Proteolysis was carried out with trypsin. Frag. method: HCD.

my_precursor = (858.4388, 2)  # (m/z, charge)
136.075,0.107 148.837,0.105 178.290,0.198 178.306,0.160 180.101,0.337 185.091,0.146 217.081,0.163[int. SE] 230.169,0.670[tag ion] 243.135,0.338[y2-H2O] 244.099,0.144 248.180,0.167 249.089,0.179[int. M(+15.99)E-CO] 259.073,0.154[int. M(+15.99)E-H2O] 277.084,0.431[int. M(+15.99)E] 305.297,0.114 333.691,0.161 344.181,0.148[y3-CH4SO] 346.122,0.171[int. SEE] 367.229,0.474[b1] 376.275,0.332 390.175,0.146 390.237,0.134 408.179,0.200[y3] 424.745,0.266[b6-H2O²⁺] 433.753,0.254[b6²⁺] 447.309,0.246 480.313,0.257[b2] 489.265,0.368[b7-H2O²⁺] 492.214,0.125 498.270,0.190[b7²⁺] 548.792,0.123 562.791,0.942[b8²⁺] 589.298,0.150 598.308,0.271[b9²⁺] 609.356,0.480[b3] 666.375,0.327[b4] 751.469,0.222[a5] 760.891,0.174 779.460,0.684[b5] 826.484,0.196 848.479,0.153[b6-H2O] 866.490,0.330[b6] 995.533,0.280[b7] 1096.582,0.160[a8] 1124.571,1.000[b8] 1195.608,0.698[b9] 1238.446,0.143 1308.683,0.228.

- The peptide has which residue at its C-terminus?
  L/I = leucine or isoleucine.

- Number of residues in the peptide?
  The peptide is 13 residues long.

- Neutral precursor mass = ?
  1714.863 Da, where the mass equals 2 times (m/z − 1.00728).

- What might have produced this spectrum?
  (+229.16)-HLEGLSEEAIM(+15.99)EL
Conf.: very strong
Alternatives: nothing close

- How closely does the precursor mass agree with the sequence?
  Calc. m/z 858.4398, error -1.2 ppm.